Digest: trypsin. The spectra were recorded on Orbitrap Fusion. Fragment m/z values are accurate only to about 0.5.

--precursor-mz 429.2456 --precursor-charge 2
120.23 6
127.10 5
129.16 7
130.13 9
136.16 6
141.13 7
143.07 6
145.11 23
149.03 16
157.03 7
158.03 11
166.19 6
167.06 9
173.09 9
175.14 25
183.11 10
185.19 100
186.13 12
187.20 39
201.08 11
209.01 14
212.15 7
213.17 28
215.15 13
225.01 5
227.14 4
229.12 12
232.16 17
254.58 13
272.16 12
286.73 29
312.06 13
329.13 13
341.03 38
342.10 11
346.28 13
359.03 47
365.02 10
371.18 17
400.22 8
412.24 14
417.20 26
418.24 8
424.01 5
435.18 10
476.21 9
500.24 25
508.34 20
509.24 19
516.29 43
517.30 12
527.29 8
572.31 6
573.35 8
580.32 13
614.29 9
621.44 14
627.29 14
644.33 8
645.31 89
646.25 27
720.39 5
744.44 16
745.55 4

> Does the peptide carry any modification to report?
Nope.

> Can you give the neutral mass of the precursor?
The value is 856.477 Da, the product of (m/z − 1.00728) and 2.

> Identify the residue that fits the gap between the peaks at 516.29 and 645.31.
Subtraction gives 129.02, which matches the residue mass of glutamate (E) (129.04).

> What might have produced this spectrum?
LVEVANGR 0.99

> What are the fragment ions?
a(2) (185.19) | y(6) (645.31) | y(5) (516.29) | b(2) (213.17) | y(6) 13C (646.25) | y(4) (417.20) | y(1) (175.14) | y(2) (232.16) | y(7) (744.44) | y(6)-H2O (627.29) | y(3)-NH3 (329.13) | y(3) (346.28) | y(2)-NH3 (215.15) | y(5) 13C (517.30) | y(4)-NH3 (400.22) | y(4) 13C (418.24) | y(1)-H2O (157.03) | y(7) 13C (745.55)

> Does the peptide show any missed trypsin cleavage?
None present.

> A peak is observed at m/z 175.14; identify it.
m/z 175.14, ion y(1), the last residue (R), charge 1+.

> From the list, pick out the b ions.
b2.